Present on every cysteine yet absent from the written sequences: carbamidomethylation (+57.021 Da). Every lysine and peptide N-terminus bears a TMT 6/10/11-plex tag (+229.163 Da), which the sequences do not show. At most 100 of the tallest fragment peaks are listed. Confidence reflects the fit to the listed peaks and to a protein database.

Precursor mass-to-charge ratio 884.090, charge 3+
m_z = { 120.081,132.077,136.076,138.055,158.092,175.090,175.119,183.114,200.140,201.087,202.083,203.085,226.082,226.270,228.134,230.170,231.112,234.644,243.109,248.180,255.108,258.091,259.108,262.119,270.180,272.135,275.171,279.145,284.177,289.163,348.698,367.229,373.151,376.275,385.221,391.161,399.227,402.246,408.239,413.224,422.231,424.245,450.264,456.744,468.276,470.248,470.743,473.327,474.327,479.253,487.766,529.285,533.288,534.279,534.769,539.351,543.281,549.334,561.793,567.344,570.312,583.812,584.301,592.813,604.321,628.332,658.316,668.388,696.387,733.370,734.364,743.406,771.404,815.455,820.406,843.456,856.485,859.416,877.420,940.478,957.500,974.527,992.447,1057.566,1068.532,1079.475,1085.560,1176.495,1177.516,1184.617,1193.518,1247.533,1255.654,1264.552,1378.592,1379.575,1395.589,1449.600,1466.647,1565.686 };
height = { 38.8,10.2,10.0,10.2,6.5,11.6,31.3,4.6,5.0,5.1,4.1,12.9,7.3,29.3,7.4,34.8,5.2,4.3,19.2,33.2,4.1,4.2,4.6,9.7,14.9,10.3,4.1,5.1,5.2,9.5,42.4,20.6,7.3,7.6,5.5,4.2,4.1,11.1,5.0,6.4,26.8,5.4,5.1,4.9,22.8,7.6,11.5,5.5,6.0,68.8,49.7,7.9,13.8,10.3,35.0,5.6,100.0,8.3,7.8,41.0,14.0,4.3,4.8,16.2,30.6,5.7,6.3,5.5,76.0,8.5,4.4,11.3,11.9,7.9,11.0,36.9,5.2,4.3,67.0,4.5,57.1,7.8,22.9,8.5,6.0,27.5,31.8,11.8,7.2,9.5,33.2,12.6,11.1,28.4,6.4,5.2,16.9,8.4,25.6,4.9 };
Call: HTVEFNQVAMANSDGSEAMLNR
Probability: 99%
PTMs: only the fixed ones | Monoisotopic mass: 2649.2478 Da | Share of listed intensity explained: 79% | Backbone bonds with an ion: 21 of 21 | Protein: CCR4-NOT transcription complex subunit 6-like (CNOT6L, Q96LI5) | Residues: 298-319 | Observed mass: 2649.248 Da | Residues whose order the peaks leave open: none
Peak annotations: {"b7++": 543.281, "b4": 696.387, "b6++": 479.253, "y8": 877.420, "b6": 957.500, "b4++": 348.698, "b3": 567.344, "immonium F": 120.081, "b5": 843.456, "b7-NH3++": 534.769, "tag ion": 230.170, "y11": 1193.518, "b7": 1085.560, "y1": 175.119, "y5": 604.321, "y12": 1264.552, "y10": 1079.475, "b5++": 422.231, "y14": 1466.647, "y9": 992.447, "b2": 468.276, "b1": 367.229, "int NQ": 243.109, "y13": 1395.589, "b8++": 592.813, "y4": 533.288, "int AM": 203.085, "y12-NH3": 1247.533, "y11-NH3": 1176.495, "int AM-CO": 175.090, "b6-NH3++": 470.743, "y3": 402.246, "b9": 1255.654, "y7": 820.406, "y2-NH3": 272.135, "b7-H2O++": 534.279, "int FN": 262.119, "b8": 1184.617, "y2": 289.163, "a7": 1057.566, "y6": 733.370, "y14-NH3": 1449.600, "b3-H2O": 549.334, "b6-H2O++": 470.248, "int QV": 228.134, "int EFN-H2O": 373.151, "y1-NH3": 158.092, "y13-NH3": 1378.592, "b5-H2O++": 413.224, "b7-NH3": 1068.532, "b9++": 628.332, "a3": 539.351, "y3-NH3": 385.221, "a4": 668.388, "b3++": 284.177, "b2-H2O": 450.264, "int EA": 201.087, "int QV-CO": 200.140, "y15": 1565.686, "b8-NH3++": 584.301, "b6-NH3": 940.478, "b8-H2O++": 583.812, "y8-H2O": 859.416, "b2++": 234.644, "int EFN": 391.161, "int NS": 202.083, "b3-H2O++": 275.171}

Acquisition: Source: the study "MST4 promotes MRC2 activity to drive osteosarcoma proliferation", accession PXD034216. The analysed material came from Homo sapiens. Experimental condition: strain: SaOS-2; material: osteosarcoma cells; tmt mix: MST4 overexpression and empty vector control, three replicates each. Enzyme used for proteolysis: trypsin. Instrument: Orbitrap Fusion (fragmentation by HCD).